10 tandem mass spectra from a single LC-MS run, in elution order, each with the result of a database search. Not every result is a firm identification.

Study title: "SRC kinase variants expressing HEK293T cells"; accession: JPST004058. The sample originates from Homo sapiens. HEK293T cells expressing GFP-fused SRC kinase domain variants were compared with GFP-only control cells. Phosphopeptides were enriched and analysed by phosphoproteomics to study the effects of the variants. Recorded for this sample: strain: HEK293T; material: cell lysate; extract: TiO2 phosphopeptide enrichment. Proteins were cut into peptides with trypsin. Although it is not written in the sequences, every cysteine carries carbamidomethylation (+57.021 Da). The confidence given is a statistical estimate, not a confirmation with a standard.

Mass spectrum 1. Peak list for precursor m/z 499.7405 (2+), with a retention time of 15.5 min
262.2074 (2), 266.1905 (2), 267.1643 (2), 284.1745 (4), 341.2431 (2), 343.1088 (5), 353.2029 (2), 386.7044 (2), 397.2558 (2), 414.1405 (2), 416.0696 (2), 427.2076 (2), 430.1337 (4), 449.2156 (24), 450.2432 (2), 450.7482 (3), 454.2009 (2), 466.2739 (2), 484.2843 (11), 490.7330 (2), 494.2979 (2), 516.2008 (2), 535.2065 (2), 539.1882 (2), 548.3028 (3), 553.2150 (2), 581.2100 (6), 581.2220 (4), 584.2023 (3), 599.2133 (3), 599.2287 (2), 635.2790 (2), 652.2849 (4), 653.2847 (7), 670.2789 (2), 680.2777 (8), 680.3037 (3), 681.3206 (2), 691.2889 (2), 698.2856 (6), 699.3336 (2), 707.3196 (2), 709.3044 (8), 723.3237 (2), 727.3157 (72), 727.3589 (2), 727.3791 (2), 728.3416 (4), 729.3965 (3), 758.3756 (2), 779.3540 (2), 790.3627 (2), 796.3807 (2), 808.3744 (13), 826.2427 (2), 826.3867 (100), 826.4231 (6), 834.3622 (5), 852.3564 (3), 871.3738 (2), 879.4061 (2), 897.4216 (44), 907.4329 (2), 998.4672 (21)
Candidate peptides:
1) TAVY[Phospho]SLHK, 99%
Modified residues: phosphorylation on Y4
Chemical formula: C42H68N11O15P
Precursor error: +3.1 ppm
Measured neutral mass: 997.466 Da
Residues the ladder does not order: none
Fragment ions:
| m/z | ion |
|---|---|
| 284.1745 | y2 |
| 397.2558 | y3 |
| 414.1405 | int(AVY[Phospho]) |
| 430.1337 | int(VY[Phospho]S) |
| 449.2156 | y7++ |
| 450.7482 | parent-H3PO4++ |
| 466.2739 | y4-H2O |
| 484.2843 | y4 |
| 490.7330 | parent-H2O++ |
| 581.2100 | int(Y[Phospho]SLH) |
| 709.3044 | y5-H2O |
| 727.3157 | y5 |
| 808.3744 | y6-H2O |
| 826.3867 | y6 |
| 834.3622 | b7-H2O |
| 852.3564 | b7 |
| 879.4061 | y7-H2O |
| 897.4216 | y7 |
| 998.4672 | parent |

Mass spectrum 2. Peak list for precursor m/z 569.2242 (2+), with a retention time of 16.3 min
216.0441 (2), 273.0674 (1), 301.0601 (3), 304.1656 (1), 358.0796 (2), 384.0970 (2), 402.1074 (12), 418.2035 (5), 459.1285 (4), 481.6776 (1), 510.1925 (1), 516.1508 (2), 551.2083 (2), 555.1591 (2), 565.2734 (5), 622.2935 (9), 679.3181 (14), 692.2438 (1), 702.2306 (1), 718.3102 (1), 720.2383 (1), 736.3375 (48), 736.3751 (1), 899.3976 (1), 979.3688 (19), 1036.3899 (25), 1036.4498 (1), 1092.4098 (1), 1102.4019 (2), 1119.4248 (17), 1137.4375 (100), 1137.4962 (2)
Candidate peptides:
1) TGY[Phospho]GGGFNER, 99%
Modified residues: phosphorylation on Y3
Chemical formula: C45H65N14O19P
Precursor error: +4.4 ppm
Measured neutral mass: 1136.434 Da
Residues the ladder does not order: E9-R10
Fragment ions:
| m/z | ion |
|---|---|
| 216.0441 | imm(Y(ph)) |
| 301.0601 | int(GY[Phospho]) |
| 304.1656 | y2 |
| 358.0796 | int(GY[Phospho]G) |
| 384.0970 | b3-H2O |
| 402.1074 | b3 |
| 418.2035 | y3 |
| 459.1285 | b4 |
| 481.6776 | y8-NH3++ |
| 516.1508 | b5 |
| 555.1591 | b6-H2O |
| 565.2734 | y4 |
| 622.2935 | y5 |
| 679.3181 | y6 |
| 692.2438 | a7 |
| 702.2306 | b7-H2O |
| 720.2383 | b7 |
| 736.3375 | y7 |
| 979.3688 | y8 |
| 1036.3899 | y9 |
| 1137.4375 | parent |

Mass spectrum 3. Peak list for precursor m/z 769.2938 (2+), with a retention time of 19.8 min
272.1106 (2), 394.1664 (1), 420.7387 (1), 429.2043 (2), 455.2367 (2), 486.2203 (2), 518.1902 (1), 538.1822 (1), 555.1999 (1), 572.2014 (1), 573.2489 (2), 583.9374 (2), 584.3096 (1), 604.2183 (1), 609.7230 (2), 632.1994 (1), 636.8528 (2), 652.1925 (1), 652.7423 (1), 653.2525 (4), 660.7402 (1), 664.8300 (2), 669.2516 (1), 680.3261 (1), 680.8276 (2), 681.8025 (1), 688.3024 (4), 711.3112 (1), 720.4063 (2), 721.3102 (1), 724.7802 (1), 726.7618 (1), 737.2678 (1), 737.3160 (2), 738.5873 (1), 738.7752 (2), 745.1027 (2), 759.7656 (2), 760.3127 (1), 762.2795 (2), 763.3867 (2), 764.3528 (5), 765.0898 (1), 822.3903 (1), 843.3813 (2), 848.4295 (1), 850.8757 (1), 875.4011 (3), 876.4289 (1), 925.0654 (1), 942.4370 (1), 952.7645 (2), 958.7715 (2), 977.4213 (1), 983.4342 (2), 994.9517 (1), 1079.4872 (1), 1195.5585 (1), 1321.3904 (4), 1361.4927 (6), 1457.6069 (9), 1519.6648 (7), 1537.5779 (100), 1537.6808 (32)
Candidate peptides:
1) AEEVEY[Phospho]YY[Phospho]RR, 35%
2) AEEVEY[Phospho]Y[Phospho]YRR, 35%
3) AEEVEYY[Phospho]Y[Phospho]RR, 20%
Same sequence; the site is what is uncertain.
Measured neutral mass: 1536.573 Da
Fragment ions (top candidate):
| m/z | ion |
|---|---|
| 429.2043 | b4 |
| 555.1999 | y6++ |
| 660.7402 | y8-NH3++ |
| 669.2516 | y8++ |
| 724.7802 | y9-H2O++ |
| 737.3160 | y4 |
| 1537.5779 | parent |

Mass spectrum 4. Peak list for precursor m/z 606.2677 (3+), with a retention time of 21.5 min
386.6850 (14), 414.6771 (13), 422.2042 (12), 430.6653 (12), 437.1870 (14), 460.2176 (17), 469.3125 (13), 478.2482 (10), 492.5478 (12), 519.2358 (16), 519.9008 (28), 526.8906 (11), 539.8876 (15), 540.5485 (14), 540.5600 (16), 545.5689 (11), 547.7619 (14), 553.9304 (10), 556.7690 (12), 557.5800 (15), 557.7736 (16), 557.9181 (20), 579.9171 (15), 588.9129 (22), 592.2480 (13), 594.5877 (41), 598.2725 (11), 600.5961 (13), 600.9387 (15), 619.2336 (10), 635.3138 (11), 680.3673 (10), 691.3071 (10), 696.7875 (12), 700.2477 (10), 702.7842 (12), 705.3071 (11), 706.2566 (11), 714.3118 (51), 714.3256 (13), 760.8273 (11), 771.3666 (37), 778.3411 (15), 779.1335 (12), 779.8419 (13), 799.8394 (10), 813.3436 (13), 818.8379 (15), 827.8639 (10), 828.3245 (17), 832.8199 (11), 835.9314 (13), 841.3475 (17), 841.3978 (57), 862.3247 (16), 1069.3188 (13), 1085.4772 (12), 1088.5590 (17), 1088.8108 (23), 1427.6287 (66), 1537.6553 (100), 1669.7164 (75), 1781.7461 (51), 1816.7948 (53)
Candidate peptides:
1) FNQTY[Phospho]QLAHGTAEEK, 90%
Modified residues: phosphorylation on Y5
Chemical formula: C76H114N21O29P
Precursor error: -0.9 ppm
Measured neutral mass: 1815.781 Da
Residues the ladder does not order: T4-Q6, L7-A8, G10-K15
Fragment ions:
| m/z | ion |
|---|---|
| 478.2482 | y9++ |
| 592.2480 | b9++ |
| 600.5961 | parent-NH3+++ |
| 705.3071 | y12-H2O++ |
| 714.3118 | y12++ |
| 771.3666 | y7 |
| 778.3411 | y13++ |
| 862.3247 | b6 |
| 1427.6287 | y12 |
| 1537.6553 | y13-H2O |
| 1669.7164 | y14 |
| 1816.7948 | parent |

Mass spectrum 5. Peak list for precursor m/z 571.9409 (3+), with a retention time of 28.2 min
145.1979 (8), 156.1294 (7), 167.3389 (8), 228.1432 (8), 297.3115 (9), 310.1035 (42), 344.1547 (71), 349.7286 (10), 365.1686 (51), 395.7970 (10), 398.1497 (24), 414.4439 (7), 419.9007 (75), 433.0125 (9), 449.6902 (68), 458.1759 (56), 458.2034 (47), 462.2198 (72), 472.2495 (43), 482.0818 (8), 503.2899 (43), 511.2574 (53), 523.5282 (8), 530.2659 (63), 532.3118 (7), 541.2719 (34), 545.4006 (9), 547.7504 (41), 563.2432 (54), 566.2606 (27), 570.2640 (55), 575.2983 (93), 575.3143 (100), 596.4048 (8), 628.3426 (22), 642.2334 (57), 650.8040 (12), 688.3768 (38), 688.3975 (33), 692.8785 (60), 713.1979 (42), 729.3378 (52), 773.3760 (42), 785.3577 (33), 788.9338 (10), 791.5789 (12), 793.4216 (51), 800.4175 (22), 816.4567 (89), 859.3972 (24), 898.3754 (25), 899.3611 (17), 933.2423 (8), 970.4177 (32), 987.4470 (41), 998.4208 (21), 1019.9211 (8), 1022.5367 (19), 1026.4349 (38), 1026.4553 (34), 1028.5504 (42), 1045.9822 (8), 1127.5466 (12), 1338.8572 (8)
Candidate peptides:
1) Y[Phospho]SLKPNDQILAEDK, 90%
Modified residues: phosphorylation on Y1
Chemical formula: C72H117N18O28P
Precursor error: -0.8 ppm
Measured neutral mass: 1712.801 Da
Residues the ladder does not order: Y1-D7, A11-K14
Fragment ions:
| m/z | ion |
|---|---|
| 449.6902 | b7++ |
| 462.2198 | y4 |
| 566.2606 | parent-NH3+++ |
| 570.2640 | b9++ |
| 575.2983 | y5 |
| 688.3975 | y6 |
| 816.4567 | y7 |
| 898.3754 | b7 |
| 1026.4349 | b8 |

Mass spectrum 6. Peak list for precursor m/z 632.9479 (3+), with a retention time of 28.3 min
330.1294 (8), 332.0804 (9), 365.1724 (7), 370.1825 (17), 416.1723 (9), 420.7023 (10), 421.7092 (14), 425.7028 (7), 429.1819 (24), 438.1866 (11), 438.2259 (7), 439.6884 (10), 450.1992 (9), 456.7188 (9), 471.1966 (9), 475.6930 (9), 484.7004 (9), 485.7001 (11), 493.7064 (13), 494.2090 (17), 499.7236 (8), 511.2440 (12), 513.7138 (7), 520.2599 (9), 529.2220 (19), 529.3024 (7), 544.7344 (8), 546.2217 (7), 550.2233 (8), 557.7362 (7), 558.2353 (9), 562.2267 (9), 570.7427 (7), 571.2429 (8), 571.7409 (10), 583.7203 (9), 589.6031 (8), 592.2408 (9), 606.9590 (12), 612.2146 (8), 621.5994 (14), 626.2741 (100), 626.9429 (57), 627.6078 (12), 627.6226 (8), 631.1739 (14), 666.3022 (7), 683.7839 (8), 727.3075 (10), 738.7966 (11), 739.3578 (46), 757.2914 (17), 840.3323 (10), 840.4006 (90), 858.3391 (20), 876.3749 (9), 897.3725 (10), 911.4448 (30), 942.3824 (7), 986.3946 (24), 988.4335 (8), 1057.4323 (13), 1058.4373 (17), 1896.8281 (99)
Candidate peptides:
1) DLREY[Phospho]TQATIY[Phospho]VHK, 90%
Modified residues: phosphorylation on Y5 and phosphorylation on Y11
Chemical formula: C78H123N21O30P2
Precursor error: -0.1 ppm
Measured neutral mass: 1895.822 Da
Residues the ladder does not order: D1-Y5, Y11-K14
Fragment ions:
| m/z | ion |
|---|---|
| 370.1825 | y5++ |
| 420.7023 | y6++ |
| 484.7004 | b7-H2O++ |
| 493.7064 | b7++ |
| 511.2440 | y8-H2O++ |
| 520.2599 | y8++ |
| 529.2220 | b8++ |
| 570.7427 | b9-H2O++ |
| 571.2429 | b9-NH3++ |
| 571.7409 | b9-NH3++ isotope |
| 626.2741 | y4 |
| 626.9429 | parent-H2O+++ |
| 683.7839 | y10-NH3++ |
| 739.3578 | y5 |
| 757.2914 | b5 |
| 840.3323 | b6-H2O |
| 840.4006 | y6 |
| 858.3391 | b6 |
| 911.4448 | y7 |
| 986.3946 | b7 |
| 1057.4323 | b8 |
| 1058.4373 | b8 isotope |
| 1896.8281 | parent |

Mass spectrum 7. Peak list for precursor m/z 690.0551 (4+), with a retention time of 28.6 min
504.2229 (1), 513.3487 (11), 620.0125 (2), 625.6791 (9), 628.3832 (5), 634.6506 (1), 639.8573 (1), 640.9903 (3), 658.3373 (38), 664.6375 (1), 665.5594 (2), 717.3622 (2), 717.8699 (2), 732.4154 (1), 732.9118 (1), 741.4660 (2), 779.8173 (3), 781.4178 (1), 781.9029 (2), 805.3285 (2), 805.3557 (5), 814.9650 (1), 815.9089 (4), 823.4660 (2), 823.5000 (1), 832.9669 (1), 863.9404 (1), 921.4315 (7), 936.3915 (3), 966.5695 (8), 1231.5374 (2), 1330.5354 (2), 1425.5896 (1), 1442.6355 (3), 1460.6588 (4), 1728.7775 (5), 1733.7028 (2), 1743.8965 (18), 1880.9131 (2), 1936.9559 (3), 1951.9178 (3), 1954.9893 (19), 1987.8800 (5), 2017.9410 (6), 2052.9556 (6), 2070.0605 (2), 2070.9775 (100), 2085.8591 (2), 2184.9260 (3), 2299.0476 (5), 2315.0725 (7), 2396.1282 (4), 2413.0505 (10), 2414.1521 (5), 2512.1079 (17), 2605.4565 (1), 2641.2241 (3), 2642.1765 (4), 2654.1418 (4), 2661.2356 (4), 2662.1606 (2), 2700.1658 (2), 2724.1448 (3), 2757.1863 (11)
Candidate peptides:
1) NMVDLVNTHHLHS[Phospho]SSDDEDDRLK, 20%
2) NMVDLVNTHHLHSSS[Phospho]DDEDDRLK, 15%
3) NMVDLVNTHHLHSS[Phospho]SDDEDDRLK, 15%
Same sequence; the site is what is uncertain.
Measured neutral mass: 2756.191 Da
Fragment ions (top candidate):
| m/z | ion |
|---|---|
| 665.5594 | parent-H3PO4++++ |
| 1733.7028 | y14 |
| 1987.8800 | y17-H3PO4 |
| 2085.8591 | y17 |
| 2184.9260 | y18 |
| 2315.0725 | y20-H3PO4 |
| 2413.0505 | y20 |
| 2512.1079 | y21 |
| 2757.1863 | parent |

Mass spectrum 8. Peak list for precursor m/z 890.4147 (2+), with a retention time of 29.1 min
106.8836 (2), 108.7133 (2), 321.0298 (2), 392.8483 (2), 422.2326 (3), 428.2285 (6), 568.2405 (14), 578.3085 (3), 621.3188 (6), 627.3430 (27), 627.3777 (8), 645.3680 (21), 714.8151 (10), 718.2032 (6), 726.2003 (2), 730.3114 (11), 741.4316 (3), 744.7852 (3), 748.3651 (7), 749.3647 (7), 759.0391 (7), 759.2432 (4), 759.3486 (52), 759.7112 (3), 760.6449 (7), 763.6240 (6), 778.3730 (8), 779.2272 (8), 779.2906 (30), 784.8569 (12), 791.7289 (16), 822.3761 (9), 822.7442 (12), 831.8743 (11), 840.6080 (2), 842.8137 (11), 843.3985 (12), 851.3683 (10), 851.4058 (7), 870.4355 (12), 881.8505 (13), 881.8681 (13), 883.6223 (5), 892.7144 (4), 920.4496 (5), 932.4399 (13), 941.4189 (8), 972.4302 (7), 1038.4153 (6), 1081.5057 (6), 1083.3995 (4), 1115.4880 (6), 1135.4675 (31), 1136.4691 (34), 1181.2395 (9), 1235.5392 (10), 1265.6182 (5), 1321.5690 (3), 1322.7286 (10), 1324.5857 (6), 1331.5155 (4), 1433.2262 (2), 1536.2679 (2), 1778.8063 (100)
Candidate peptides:
1) VYPVSVPY[Phospho]SSAQSTSK, 90%
Modified residues: phosphorylation on Y8
Chemical formula: C76H119N18O29P
Precursor error: +1.2 ppm
Measured neutral mass: 1778.815 Da
Residues the ladder does not order: V1-Y2, P3-V4, S5-V6, Y8-S10, A11-K16
Fragment ions:
| m/z | ion |
|---|---|
| 568.2405 | y10++ |
| 621.3188 | y6 |
| 627.3430 | b6-H2O |
| 645.3680 | b6 |
| 759.3486 | y14++ |
| 831.8743 | y15-H2O++ |
| 1038.4153 | y9 |
| 1135.4675 | y10 |
| 1136.4691 | y10 isotope |
| 1321.5690 | y12 |

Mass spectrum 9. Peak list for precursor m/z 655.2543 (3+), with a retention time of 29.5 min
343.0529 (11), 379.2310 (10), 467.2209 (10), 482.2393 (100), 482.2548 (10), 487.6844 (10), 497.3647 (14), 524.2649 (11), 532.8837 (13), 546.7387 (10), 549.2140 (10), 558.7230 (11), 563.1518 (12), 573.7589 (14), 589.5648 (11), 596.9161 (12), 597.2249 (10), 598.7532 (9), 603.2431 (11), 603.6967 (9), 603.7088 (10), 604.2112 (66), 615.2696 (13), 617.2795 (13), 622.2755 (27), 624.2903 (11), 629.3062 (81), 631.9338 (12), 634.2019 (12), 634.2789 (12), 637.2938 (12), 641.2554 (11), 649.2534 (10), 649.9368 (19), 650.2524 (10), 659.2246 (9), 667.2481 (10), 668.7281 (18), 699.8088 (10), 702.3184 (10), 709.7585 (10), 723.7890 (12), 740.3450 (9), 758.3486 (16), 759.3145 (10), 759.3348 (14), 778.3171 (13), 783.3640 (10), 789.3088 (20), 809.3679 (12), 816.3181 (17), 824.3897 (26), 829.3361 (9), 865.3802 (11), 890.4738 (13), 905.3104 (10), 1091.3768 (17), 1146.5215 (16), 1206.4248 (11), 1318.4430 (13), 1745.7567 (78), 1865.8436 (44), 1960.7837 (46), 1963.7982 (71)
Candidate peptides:
1) Y[Phospho]GDFRADDADEFGYSR, 90%
Modified residues: phosphorylation on Y1
Chemical formula: C82H111N22O33P
Precursor error: -0.5 ppm
Measured neutral mass: 1962.741 Da
Residues the ladder does not order: Y1-F4, R5-D7, D8-A9, G13-R16
Fragment ions:
| m/z | ion |
|---|---|
| 482.2393 | y4 |
| 563.1518 | b4 |
| 603.7088 | b10++ |
| 629.3062 | y5 |
| 649.2534 | parent-H2O+++ |
| 659.2246 | b11-H2O++ |
| 740.3450 | y6-H2O |
| 758.3486 | y6 |
| 905.3104 | b7 |
| 1091.3768 | b9 |
| 1206.4248 | b10 |
| 1318.4430 | b11-NH3 |

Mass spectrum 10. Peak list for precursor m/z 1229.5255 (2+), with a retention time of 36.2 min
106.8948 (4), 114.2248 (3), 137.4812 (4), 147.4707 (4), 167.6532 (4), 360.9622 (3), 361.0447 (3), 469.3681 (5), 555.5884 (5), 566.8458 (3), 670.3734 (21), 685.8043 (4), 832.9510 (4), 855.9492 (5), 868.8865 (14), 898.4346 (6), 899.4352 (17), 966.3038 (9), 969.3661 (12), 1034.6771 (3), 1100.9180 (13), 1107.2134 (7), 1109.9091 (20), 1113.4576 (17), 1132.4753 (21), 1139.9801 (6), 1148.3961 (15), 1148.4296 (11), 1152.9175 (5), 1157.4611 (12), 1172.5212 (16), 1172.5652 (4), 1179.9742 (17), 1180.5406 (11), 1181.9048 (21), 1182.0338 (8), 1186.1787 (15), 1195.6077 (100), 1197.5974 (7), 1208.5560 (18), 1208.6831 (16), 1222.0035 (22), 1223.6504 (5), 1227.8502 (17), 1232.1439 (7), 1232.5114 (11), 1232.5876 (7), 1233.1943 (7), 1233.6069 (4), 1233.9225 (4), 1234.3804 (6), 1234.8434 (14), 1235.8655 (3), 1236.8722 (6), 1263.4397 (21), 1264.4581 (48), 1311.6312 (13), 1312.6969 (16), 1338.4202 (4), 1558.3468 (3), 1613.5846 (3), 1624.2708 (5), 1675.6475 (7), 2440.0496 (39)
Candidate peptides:
1) TFATY[Phospho]GY[Phospho]ALDPSLDNHQVSAK, 40%
2) T[Phospho]FATYGY[Phospho]ALDPSLDNHQVSAK, 10%
3) T[Phospho]FATY[Phospho]GYALDPSLDNHQVSAK, 10%
Same sequence; the site is what is uncertain.
Measured neutral mass: 2457.036 Da
Fragment ions (top candidate):
| m/z | ion |
|---|---|
| 898.4346 | y8 |
| 1148.3961 | b9 |
| 1180.5406 | parent-H3PO4++ |
| 1195.6077 | y11 |
| 1263.4397 | b10 |
| 1675.6475 | b14 |